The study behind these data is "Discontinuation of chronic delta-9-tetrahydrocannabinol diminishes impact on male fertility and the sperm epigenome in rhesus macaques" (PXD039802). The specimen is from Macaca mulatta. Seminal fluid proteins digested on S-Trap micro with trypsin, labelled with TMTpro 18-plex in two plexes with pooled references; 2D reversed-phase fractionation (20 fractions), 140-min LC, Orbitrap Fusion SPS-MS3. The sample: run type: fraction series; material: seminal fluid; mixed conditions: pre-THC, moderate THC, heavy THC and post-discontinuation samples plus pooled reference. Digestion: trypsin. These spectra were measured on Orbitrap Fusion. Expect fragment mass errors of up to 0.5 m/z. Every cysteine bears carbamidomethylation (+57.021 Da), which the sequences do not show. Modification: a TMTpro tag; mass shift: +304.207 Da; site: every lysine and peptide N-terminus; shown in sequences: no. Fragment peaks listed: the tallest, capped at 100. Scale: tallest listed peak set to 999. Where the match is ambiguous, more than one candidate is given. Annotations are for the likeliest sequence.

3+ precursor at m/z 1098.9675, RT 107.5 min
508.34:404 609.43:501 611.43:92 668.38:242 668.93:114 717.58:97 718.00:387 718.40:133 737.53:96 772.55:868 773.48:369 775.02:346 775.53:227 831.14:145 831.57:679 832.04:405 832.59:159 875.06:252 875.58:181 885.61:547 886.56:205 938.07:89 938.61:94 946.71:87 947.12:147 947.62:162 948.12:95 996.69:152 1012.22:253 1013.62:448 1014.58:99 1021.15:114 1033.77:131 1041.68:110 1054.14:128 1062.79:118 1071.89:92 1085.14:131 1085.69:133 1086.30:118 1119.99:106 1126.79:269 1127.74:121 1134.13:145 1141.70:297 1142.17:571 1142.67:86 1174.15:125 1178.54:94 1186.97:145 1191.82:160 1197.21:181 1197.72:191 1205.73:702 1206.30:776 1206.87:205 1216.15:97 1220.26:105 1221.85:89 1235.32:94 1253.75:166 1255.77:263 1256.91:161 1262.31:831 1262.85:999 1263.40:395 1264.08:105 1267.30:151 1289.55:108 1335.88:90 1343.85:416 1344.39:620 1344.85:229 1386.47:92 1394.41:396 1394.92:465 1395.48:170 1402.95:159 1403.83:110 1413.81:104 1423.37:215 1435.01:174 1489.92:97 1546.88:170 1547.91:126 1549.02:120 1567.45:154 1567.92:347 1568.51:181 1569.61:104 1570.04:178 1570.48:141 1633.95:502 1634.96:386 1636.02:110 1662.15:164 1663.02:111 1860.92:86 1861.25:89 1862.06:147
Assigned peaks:
ion	m/z
y(2) +GK	508.34
y(3) +T	609.43
y(4) +Y	772.55
y(5) +L	885.61
y(6) +Q	1013.62
y(7) +L	1126.79
y(8) +E	1255.77
y(9) +F	1402.95
y(10) +S	1489.92
y(11) +G	1546.88
y(12) +S	1633.95
b(1) +K	737.53
b(6)	1221.85
b(6)(2+)	611.43
b(7) +N	1335.88
b(8) +V	1435.01
b(8)(2+)	718.00
b(9)(2+) +N	775.02
b(10) +I	1662.15
b(10)(2+)	831.57
b(11)(2+) +S	875.06
b(13)(2+) +GS	947.12
b(15)(2+) +FE	1085.14
b(16)(2+) +L	1141.70
b(17)(2+) +Q	1205.73
b(18)(2+) +L	1262.31
b(19)(2+) +Y	1343.85
b(20)(2+) +T	1394.41
b(13)-H2O(2+)	938.07
b(21)-H2O(2+)	1413.81
y(4) iso1	773.48
y(5) iso1	886.56
y(6) iso1	1014.58
y(7) iso1	1127.74
y(8) iso1	1256.91
y(9) iso1	1403.83
y(11) iso1	1547.91
y(12) iso1	1634.96
b(10) iso1	1663.02
Rank 1: KTAALQNVNISGSFELQLYTGK (confidence 0.99)
PTMs: only the fixed ones
Calculated mass: 3293.8805 Da
Intensity explained: 49%
Backbone bonds with an ion: 16 of 21